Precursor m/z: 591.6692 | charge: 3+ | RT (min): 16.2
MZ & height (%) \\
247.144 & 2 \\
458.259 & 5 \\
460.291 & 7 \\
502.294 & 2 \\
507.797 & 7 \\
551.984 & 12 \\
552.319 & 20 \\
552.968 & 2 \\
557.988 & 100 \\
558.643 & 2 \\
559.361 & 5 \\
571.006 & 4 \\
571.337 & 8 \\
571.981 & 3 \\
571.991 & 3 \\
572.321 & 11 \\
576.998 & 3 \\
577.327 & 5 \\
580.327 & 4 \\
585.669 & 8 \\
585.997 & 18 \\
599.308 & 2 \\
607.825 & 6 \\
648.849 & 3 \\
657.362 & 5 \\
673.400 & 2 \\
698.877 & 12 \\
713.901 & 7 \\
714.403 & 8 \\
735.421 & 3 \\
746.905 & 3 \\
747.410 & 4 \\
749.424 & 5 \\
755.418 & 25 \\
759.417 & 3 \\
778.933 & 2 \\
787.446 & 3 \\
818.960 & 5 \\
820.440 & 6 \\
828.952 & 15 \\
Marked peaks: {"247.144": "b2", "458.259": "b7++", "460.291": "y4", "507.797": "y9++", "559.361": "y5", "572.321": "y10++", "585.669": "prec-H2O+++", "585.997": "prec-NH3+++", "599.308": "b10-NH3++", "607.825": "b10++", "648.849": "b11-NH3++", "657.362": "b11++", "673.400": "y6", "698.877": "y12-NH3++", "713.901": "b12++", "714.403": "b12++ 13C", "749.424": "b13++", "755.418": "y13-NH3++", "759.417": "b6", "787.446": "y7", "818.960": "b14-NH3++", "828.952": "y14-NH3++"}
Candidate: VFINRERANNVLART
How sure: near certain
Chemical formula: C76H129N27O22
Cleavages seen: 10 of 14
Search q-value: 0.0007
Protein: Coagulation factor X (F10, O88947)
Protein positions: 24-38
Species: Mus musculus
Neutral mass: 1771.986 Da
Residues whose order the peaks leave open: V1-F2, I3-R5, R14-T15

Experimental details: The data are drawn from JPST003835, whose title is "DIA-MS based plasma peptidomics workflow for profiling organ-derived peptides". Biological source: Mus musculus. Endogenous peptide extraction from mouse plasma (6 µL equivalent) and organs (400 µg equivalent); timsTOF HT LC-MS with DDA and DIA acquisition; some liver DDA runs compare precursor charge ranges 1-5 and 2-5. Conditions of this sample: material: plasma; extract: endogenous peptide extract. Proteolytic digestion was not part of the sample preparation. For these measurements the instrument was timsTOF HT.